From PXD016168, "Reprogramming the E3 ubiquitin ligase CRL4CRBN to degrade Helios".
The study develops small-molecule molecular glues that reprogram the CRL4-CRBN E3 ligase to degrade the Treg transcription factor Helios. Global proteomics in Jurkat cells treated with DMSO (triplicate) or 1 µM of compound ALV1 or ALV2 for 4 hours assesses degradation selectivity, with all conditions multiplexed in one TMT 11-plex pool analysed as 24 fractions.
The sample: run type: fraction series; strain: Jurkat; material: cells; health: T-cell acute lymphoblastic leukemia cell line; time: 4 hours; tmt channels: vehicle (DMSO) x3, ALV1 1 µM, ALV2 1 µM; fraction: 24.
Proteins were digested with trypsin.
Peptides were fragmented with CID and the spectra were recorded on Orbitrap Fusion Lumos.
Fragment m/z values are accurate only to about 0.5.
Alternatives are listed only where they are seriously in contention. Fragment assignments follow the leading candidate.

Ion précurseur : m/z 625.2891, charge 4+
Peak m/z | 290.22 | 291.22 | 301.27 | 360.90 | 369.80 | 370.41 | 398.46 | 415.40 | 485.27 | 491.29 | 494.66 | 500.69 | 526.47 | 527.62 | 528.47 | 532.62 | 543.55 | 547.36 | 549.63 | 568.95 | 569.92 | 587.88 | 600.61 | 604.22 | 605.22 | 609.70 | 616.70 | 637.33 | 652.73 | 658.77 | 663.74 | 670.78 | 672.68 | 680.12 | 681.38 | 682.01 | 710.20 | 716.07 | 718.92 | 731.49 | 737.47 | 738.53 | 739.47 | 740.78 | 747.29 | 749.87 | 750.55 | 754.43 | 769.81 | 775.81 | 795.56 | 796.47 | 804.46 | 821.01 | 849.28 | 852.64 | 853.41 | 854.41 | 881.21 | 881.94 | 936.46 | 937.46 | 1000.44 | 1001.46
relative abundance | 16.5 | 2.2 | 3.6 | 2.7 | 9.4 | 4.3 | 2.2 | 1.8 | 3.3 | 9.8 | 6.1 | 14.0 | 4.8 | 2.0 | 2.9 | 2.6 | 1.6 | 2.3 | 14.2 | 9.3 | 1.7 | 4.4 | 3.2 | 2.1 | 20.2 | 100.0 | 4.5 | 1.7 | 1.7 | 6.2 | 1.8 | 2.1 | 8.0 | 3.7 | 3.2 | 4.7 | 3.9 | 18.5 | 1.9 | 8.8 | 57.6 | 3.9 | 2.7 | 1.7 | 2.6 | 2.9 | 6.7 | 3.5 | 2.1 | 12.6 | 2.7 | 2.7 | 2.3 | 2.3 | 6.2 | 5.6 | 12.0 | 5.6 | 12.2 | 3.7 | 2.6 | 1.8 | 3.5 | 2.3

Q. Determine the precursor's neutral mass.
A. 2497.127 Da = 4 × (m/z − 1.00728).

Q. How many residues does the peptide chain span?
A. It has 24 residues.

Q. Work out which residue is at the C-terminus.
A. The residue is arginine (R).

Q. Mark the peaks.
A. b12 2+ at 609.70, b22 3+ at 737.47, y2 at 290.22, b16 3+ at 549.63, b15 3+ or y9 2+ at 500.69, y16 2+ or b23 3+ at 775.81, y8 at 853.41, b5 2+ at 369.80, y18 3+ at 568.95, y8 isotope at 854.41, b3 at 526.47, y9 at 1000.44, b14 2+ at 681.38, b6 at 795.56, y9 isotope at 1001.46, b3 isotope at 527.62

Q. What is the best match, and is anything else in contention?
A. APK[+229.1629]PDGPGGGPGGSHM[+15.9949]GGNYGDDR
Match probability: 99%